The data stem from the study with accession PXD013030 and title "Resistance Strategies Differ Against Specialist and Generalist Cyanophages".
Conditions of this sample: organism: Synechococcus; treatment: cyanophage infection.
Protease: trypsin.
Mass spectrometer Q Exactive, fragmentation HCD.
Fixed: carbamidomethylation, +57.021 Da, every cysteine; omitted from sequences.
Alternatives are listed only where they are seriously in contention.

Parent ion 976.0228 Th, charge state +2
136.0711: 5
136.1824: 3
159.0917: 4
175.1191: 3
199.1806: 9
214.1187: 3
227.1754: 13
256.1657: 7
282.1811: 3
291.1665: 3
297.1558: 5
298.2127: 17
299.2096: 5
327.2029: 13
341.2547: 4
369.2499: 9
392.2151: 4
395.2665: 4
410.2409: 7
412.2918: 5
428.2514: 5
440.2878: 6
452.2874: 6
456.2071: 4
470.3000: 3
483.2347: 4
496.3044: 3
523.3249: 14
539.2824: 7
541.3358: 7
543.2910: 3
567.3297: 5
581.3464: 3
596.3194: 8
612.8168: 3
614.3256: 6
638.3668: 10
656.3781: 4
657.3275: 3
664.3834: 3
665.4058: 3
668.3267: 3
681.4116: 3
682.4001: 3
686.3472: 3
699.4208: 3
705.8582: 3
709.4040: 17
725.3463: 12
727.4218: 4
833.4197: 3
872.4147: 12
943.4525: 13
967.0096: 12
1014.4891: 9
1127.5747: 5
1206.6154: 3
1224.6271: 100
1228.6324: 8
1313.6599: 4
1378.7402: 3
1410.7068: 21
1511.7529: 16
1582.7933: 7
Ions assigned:
291.1665 y_3 +SGK
392.2151 y_4 +T
539.2824 y_5 +F
668.3267 y_6 +E
725.3463 y_7 +G
872.4147 y_8 +F
943.4525 y_9 +A
1014.4891 y_10 +A
1127.5747 y_11 +L
1224.6271 y_12 +P
612.8168 y_12++
1410.7068 y_13 +W
705.8582 y_13++
1511.7529 y_14 +T
1582.7933 y_15 +A
227.1754 b_2 +LL
298.2127 b_3 +A
369.2499 b_4 +A
440.2878 b_5 +A
541.3358 b_6 +T
1206.6154 y_12-H2O
523.3249 b_6-H2O
709.4040 b_7-H2O
199.1806 a_2
341.2547 a_4
412.2918 a_5
967.0096 prec-H2O++
214.1187 int. AAA
256.1657 int. LAA
282.1811 int. PLA
327.2029 int. LAAA
159.0917 immonium W
Candidates: {"LLAAATWPLAAFGEFTSGK": "99%"}
Elemental formula: C93H139N21O25
Share of listed intensity explained: 73%
Bonds covered: 15 of 18
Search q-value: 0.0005
Measured neutral mass: 1950.031 Da